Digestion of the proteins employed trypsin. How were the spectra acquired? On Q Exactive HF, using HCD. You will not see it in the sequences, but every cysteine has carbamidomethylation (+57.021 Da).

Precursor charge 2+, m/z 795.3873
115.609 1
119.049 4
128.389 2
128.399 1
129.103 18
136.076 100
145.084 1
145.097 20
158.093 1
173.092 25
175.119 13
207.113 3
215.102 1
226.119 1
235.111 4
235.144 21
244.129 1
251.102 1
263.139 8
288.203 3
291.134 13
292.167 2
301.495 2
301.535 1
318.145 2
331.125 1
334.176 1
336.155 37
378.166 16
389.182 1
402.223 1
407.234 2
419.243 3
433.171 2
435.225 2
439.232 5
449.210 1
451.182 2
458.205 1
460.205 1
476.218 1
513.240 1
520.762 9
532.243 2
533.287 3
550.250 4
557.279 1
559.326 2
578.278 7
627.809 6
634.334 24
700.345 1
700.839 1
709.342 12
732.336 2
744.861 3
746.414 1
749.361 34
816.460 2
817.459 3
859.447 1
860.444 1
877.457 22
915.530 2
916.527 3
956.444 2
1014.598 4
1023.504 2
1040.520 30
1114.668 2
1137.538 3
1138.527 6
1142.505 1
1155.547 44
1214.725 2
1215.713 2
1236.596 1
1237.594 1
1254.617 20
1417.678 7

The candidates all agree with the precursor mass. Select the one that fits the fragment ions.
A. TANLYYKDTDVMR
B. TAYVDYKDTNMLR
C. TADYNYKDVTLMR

Choice B (TAYVDYKDTNMLR). Matched ions (b and y): 5 for A, 22 for B and 7 for C.

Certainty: very strong
Fragment ions: 136.076 = imm(Y) | 145.097 = a2 | 158.093 = y1-NH3 | 173.092 = b2 | 175.119 = y1 | 215.102 = internal VD | 235.144 = internal YV-CO | 244.129 = internal KD | 263.139 = internal YV | 288.203 = y2 | 292.167 = internal YK | 318.145 = b3-H2O | 331.125 = internal DTN | 334.176 = internal AYV | 336.155 = b3 | 378.166 = internal YVD | 419.243 = y3 | 435.225 = b4 | 439.232 = y7^2 | 520.762 = y8^2 | 532.243 = b5-H2O | 533.287 = y4 | 550.250 = b5 | 578.278 = y9^2 | 627.809 = y10^2 | 634.334 = y5 | 700.345 = y11-H2O^2 | 709.342 = y11^2 | 732.336 = y6-NH3 | 744.861 = y12^2 | 749.361 = y6 | 859.447 = y7-H2O | 877.457 = y7 | 956.444 = b8 | 1040.520 = y8 | 1137.538 = y9-H2O | 1138.527 = y9-NH3 | 1155.547 = y9 | 1236.596 = y10-H2O | 1237.594 = y10-NH3 | 1254.617 = y10 | 1417.678 = y11